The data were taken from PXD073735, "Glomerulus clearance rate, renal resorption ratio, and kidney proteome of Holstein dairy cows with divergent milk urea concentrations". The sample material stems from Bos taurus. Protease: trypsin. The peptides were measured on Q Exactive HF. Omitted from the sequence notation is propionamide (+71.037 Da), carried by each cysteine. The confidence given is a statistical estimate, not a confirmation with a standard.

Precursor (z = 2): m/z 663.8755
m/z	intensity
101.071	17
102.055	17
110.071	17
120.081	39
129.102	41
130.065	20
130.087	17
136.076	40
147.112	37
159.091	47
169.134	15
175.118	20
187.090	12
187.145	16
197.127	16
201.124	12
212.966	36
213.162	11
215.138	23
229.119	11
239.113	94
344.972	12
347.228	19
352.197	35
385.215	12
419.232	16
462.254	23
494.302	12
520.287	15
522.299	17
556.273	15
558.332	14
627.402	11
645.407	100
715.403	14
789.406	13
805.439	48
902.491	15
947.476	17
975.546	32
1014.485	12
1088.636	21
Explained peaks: 147.112: y_1 +K; 347.228: y_3 +TV; 462.254: y_4 +N[Deamidated]; 805.439: y_7 +PVF; 975.546: y_9 +GL; 1088.636: y_10 +L; 239.113: b_2 +TH; 352.197: b_3 +L; 522.299: b_5 +GL; 129.102: y_1-H2O; 130.087: y_1-NH3; 110.071: H immonium; 120.081: F immonium
Peptide matches:
  THLGLPVFN[Deamidated]TVK, confident, 98%
PTMs: deamidation on N9; Mass error: +1.6 ppm; Cleavages seen: 6 of 11; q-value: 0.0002; Protein's organism: Bos taurus; Observed mass: 1325.736 Da; Order not shown by the fragments: T1-H2, G4-L5, P6-F8, T10-V11